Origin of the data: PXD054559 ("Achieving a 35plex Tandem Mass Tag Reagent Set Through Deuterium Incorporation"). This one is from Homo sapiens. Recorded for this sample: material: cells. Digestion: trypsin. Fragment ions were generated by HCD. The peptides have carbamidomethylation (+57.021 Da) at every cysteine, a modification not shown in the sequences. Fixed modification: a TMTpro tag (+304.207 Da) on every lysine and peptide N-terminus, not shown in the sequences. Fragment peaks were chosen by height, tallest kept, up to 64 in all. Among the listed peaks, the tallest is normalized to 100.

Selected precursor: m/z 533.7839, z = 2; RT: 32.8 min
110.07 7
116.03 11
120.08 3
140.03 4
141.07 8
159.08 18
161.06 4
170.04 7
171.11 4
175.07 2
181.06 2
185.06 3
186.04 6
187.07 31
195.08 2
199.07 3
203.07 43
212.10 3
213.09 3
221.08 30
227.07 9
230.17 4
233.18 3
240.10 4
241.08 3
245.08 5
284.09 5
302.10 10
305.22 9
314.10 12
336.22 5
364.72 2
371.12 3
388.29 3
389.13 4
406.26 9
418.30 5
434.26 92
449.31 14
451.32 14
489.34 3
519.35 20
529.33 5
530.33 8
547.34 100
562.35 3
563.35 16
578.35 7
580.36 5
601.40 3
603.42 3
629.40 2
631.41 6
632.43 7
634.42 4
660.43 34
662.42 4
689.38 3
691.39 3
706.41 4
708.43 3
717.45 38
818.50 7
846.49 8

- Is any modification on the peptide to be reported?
  No, none.

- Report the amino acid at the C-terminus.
  Residue: serine (S).

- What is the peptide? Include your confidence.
  * EILGEDS (confidence 90%)

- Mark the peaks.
  b2 (547.34) | b1 (434.26) | y2-H2O (203.07) | b4 (717.45) | b3 (660.43) | internal GE (187.07) | y2 (221.08) | a2 (519.35) | internal GE-CO (159.08) | internal GED (302.10) | a1 (406.26) | tag ion (305.22) | internal ED-H2O (227.07) | b5 (846.49) | a3 (632.43) | a5 (818.50) | b2-H2O (529.33) | internal GED-H2O (284.09) | internal ED (245.08) | internal LG (171.11) | y4-H2O (389.13)

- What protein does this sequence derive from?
  Dual specificity mitogen-activated protein kinase kinase 3 (MAP2K3, P46734), residues 341 to 347.

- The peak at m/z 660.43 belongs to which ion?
  You are looking at b3 at m/z 660.43, which corresponds to the first 3 residues (EIL), charge 1+.

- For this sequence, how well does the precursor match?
  The calculated m/z comes out at 533.7830, for an error of +1.7 ppm.